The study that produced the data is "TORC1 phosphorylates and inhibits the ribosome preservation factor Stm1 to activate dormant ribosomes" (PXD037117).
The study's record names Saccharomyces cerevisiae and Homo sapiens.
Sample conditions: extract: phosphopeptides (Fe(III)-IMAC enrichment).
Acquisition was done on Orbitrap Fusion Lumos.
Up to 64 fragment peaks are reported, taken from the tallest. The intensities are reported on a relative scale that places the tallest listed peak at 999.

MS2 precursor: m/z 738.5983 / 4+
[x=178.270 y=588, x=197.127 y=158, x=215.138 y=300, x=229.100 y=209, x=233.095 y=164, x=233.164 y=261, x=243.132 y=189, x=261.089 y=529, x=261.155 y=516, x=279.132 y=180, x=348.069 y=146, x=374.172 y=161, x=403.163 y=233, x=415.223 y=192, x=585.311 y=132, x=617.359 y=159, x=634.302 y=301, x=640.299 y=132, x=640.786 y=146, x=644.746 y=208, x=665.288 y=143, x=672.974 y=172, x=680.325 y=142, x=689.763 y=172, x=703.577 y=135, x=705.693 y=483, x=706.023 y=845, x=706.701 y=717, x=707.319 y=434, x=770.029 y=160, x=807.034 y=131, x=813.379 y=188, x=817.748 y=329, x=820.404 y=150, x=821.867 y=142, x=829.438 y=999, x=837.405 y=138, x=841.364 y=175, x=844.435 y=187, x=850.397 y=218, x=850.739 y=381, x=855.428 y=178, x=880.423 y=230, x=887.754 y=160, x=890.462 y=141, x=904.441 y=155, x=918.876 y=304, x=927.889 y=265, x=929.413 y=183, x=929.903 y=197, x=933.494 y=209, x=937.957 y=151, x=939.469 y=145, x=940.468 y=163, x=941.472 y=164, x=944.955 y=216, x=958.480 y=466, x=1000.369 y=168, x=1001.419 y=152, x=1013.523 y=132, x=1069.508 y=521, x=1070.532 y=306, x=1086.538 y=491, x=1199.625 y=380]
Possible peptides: unknown
Neutral mass: 2950.364 Da